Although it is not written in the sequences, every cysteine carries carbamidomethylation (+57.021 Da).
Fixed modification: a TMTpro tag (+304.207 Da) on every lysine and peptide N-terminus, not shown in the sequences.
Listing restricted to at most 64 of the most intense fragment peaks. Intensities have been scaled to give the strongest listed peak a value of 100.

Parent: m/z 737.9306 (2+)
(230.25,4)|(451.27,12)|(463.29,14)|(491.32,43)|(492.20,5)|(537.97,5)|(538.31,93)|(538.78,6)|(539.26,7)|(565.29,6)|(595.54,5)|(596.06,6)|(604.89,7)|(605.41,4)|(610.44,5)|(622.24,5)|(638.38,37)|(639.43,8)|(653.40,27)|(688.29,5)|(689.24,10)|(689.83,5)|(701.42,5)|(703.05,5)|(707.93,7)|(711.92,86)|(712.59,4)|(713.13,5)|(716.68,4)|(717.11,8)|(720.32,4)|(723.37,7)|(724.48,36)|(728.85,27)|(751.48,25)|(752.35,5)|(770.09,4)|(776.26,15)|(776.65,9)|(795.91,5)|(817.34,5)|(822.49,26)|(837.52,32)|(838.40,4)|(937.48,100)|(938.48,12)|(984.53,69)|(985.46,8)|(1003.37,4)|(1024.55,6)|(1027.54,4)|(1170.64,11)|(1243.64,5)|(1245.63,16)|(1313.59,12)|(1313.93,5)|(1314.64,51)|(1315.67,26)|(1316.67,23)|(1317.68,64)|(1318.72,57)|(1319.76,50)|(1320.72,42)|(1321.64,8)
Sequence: WFLADSK, 99%
Mods: only the fixed ones; Calculated mass: 1473.8477 Da; Intensity explained: 49%; From protein: DUF8094 domain-containing protein (KY5_2277, A0A291Q727); Organism: Streptomyces formicae; Measured neutral mass: 1473.847 Da; Stretches of unproven order: none
Assigned peaks: 937.48 (b5), 538.31 (y2), 984.53 (y6), 491.32 (b1), 638.38 (b2), 724.48 (y4), 837.52 (y5), 728.85 (p-H2O 2+), 653.40 (y3), 822.49 (b4), 751.48 (b3), 463.29 (a1), 938.48 (b5 M+1), 451.27 (y1), 639.43 (b2 M+1), 985.46 (y6 M+1), 1024.55 (b6), 610.44 (a2), 752.35 (b3 M+1), 492.20 (b1 M+1), 838.40 (y5 M+1)

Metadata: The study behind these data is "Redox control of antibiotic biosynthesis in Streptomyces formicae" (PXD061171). The material is from Streptomyces formicae. Sample conditions: material: whole-cell biomass; medium: SFM agar; time: 5 days growth. Enzyme used for proteolysis: trypsin. Acquisition details: instrument Orbitrap Eclipse, fragmentation CID. MS2 resolution: low (0.5 m/z tolerance).